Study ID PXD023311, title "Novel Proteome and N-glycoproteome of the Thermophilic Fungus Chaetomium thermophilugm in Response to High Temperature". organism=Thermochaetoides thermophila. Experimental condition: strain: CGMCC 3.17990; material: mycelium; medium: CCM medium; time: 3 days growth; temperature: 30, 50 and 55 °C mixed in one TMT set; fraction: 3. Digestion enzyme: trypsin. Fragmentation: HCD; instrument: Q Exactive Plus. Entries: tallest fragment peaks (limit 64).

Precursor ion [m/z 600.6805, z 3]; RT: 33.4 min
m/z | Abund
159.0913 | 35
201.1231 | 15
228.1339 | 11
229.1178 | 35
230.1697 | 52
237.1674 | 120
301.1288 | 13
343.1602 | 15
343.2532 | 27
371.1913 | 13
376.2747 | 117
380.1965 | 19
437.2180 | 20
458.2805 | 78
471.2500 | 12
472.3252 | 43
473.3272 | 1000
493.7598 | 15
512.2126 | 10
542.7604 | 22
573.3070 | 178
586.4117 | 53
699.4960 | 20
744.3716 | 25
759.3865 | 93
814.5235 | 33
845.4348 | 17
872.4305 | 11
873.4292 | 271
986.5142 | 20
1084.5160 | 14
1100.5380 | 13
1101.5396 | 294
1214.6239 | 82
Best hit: (+229.16)-LN(+0.98)DWNIDLIPK(+229.16)
Probability correct: 0.99
Calculated monoisotopic mass: 1799.0235 Da
Error: -2.1 ppm
Matched intensity: 93%
Bonds covered: 10 of 10
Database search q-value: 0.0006
Species: Chaetomium thermophilum
Neutral mass: 1799.020 Da
Order not shown by the fragments: none
Ions assigned: y1 +K(+229.16) = 376.2747, y2 +P = 473.3272, y2^2+ = 237.1674, y3 +I = 586.4117, y4 +L = 699.4960, y5 +D = 814.5235, b1 +(+229.16)-L = 343.2532, b2 +N(+0.98) = 458.2805, b3 +D = 573.3070, b4 +W = 759.3865, b5 +N = 873.4292, b6 +I = 986.5142, b7 +D = 1101.5396, b8 +L = 1214.6239, b7-17 = 1084.5160, a5 = 845.4348, internal ID-28 = 201.1231, internal NI = 228.1339, internal ID = 229.1178, internal WN = 301.1288, internal NID = 343.1602, Imm-W = 159.0913, tag ion = 230.1697